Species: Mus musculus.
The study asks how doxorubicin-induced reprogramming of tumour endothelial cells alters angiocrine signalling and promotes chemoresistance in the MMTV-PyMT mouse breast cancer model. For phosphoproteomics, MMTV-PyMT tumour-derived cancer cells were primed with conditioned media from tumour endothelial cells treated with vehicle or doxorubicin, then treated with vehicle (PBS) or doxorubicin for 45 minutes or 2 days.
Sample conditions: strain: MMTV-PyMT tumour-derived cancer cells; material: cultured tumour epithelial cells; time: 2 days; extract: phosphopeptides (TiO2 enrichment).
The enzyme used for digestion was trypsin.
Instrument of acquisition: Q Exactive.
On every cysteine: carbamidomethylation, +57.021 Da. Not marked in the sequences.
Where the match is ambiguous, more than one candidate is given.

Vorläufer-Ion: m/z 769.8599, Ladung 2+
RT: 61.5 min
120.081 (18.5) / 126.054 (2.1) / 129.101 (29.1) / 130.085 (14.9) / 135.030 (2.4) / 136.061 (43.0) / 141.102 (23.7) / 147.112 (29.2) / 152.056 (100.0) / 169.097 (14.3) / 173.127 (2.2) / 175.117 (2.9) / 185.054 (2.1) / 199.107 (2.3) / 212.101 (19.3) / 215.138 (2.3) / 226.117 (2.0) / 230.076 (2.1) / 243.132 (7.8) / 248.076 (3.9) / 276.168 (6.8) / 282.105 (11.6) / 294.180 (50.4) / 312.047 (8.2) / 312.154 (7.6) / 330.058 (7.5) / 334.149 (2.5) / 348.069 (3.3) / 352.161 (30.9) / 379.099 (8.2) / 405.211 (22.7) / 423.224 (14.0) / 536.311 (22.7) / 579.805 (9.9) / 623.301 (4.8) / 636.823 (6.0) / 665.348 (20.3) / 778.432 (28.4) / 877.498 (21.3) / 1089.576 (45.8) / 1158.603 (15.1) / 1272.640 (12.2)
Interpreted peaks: 147.11 = y1 +K; 294.18 = y2 +F; 423.22 = y3 +E; 536.31 = y4 +I; 665.35 = y5 +E; 778.43 = y6 +L; 877.50 = y7 +V; 1089.58 = y9 +PD; 169.10 = b2 +AP; 129.10 = y1-18; 130.09 = y1-17; 276.17 = y2-18; 405.21 = y3-18; 1158.60 = y10-98; 579.81 = y10-98^2+; 1272.64 = y11-98; 636.82 = y11-98^2+; 352.16 = b4-98; 141.10 = a2; 212.10 = int PN; 215.14 = int LE-28; 243.13 = int LE; 312.15 = int PDV; 379.10 = int PNS[+79.9663]; 120.08 = Imm-F
Sequence: APNS[+79.9663]PDVLEIEFK, very strong, 99%
Modifications: phosphorylation on S4
Formula: C66H104N15O25P
Calculated monoisotopic mass: 1537.7065 Da
Precursor mass error: -0.8 ppm
Intensity explained: 70%
Cleavages seen: 9 of 12
Protein match: Argininosuccinate synthase (Ass1, P16460)
Species: Mus musculus